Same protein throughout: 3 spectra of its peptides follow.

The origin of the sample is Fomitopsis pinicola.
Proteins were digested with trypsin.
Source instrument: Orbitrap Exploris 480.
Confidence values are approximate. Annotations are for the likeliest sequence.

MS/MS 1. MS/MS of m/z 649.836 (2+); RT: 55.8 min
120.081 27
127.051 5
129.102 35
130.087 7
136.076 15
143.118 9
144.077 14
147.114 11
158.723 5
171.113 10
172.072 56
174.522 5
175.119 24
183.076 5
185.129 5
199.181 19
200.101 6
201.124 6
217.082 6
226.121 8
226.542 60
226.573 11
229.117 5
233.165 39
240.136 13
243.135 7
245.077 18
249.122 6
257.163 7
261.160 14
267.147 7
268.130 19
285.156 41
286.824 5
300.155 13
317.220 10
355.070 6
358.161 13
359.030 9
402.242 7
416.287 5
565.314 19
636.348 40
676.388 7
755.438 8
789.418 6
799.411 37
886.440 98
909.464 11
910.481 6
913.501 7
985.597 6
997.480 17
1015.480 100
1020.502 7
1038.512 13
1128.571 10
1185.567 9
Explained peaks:
y1 147.114
y3 317.220
y4 416.287
y8 909.464
y9 1038.512
y10 1185.567
b2 261.160
y1-H2O 129.102
y1-NH3 130.087
y9-H2O 1020.502
a2 233.165
imm(F) 120.081
imm(Y) 136.076
Interpretation: IFESYDQVGIK - 99%
Probably co-isolated: NGLESYAYNLR [z=2] - b2 172.072, y1 175.119, b3 285.156, y5 636.348, y6 799.411, y7 886.440, y8 1015.480, y9 1128.571

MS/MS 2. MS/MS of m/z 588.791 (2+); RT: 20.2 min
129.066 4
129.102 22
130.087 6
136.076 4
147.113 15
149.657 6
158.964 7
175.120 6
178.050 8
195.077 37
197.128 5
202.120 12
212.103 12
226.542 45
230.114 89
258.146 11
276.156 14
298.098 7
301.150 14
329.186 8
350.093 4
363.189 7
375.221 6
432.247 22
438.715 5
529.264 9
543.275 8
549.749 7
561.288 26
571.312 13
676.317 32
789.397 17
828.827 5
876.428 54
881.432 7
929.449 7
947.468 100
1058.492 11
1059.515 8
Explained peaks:
y1 147.113
y2 276.156
y3 375.221
y4 432.247
y5 561.288
y6 676.317
y7 789.397
y8 876.428
y8++ 438.715
y9 947.468
b2 230.114
b3 301.150
y1-H2O 129.102
y1-NH3 130.087
y2-H2O 258.146
y5-H2O 543.275
y9-H2O 929.449
y10-NH3 1058.492
y10-H2O++ 529.264
b2-H2O 212.103
a2 202.120
Interpretation: TQASLDEGVEK - 99%

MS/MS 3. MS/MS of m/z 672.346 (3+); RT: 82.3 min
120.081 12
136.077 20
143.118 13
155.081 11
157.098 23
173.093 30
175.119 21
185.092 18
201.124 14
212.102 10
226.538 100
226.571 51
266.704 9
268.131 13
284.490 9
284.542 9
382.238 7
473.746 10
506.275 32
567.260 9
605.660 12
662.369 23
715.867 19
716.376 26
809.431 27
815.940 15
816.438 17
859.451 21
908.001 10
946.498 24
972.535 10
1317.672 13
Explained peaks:
y1 175.119
y4 506.275
y6 662.369
y7 809.431
y8 946.498
y8++ 473.746
y11 1317.672
y12++ 715.867
y14++ 815.940
y15++ 859.451
a2 173.093
imm(F) 120.081
y12++ 13C 716.376
y14++ 13C 816.438
Interpretation: EAPSTVIELEHFGVPFSR - 99%

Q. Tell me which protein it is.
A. Succinate dehydrogenase [ubiquinone] flavoprotein subunit, mitochondrial (FOMPIDRAFT_1024584, S8E591, Fomitopsis schrenkii).

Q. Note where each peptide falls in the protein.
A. EAPSTVIELEHFGVPFSR (135-152), TQASLDEGVEK (519-529), IFESYDQVGIK (533-543).

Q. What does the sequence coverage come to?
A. Residue count: 40 covered of 639 total (6%).